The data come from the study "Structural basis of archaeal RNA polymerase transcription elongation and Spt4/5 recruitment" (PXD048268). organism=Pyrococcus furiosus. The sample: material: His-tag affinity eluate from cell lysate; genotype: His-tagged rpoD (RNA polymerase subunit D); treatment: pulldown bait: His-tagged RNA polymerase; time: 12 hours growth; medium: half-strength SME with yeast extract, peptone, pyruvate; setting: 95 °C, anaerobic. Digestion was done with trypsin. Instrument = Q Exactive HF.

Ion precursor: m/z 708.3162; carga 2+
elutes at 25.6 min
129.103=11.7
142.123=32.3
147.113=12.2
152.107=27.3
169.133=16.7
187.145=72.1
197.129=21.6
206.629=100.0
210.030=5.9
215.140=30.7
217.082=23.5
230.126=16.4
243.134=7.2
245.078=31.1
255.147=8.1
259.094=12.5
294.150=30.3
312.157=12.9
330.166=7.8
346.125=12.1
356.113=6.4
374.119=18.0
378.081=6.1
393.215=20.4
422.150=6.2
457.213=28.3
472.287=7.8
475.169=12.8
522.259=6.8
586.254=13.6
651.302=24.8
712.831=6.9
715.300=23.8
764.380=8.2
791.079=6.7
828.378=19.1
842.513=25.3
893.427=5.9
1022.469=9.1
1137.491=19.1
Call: LTDEEIEEYM(+15.99)K 0.99
Modified residues: oxidation on M10
Formula: C60H94N12O25S
Calculated mass: 1414.6174 Da
Share of listed intensity explained: 56%
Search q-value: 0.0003
Observed mass: 1414.618 Da
Assigned peaks:
129.103=11.7 <y1-H2O+>
142.123=32.3 <unknown>
147.113=12.2 <y1+>
152.107=27.3 <unknown>
169.133=16.7 <unknown>
187.145=72.1 <a2+>
197.129=21.6 <b2-H2O+>
206.629=100.0 <unknown>
210.030=5.9 <unknown>
215.140=30.7 <b2+>
217.082=23.5 <unknown>
230.126=16.4 <unknown>
243.134=7.2 <unknown>
245.078=31.1 <unknown>
255.147=8.1 <unknown>
259.094=12.5 <unknown>
294.150=30.3 <y2+>
312.157=12.9 <b3-H2O+>
330.166=7.8 <b3+>
346.125=12.1 <internal-TDE>
356.113=6.4 <internal-DEE-H2O>
374.119=18.0 <internal-DEE>
378.081=6.1 <unknown>
393.215=20.4 <y3-CH4SO+>
422.150=6.2 <unknown>
457.213=28.3 <y3+>
472.287=7.8 <unknown>
475.169=12.8 <internal-TDEE>
522.259=6.8 <y4-CH4SO+>
586.254=13.6 <y4+>
651.302=24.8 <y5-CH4SO+>
712.831=6.9 <unknown>
715.300=23.8 <y5+>
764.380=8.2 <y6-CH4SO+>
791.079=6.7 <unknown>
828.378=19.1 <y6+>
842.513=25.3 <unknown>
893.427=5.9 <y7-CH4SO+>
1022.469=9.1 <y8-CH4SO+>
1137.491=19.1 <y9-CH4SO+>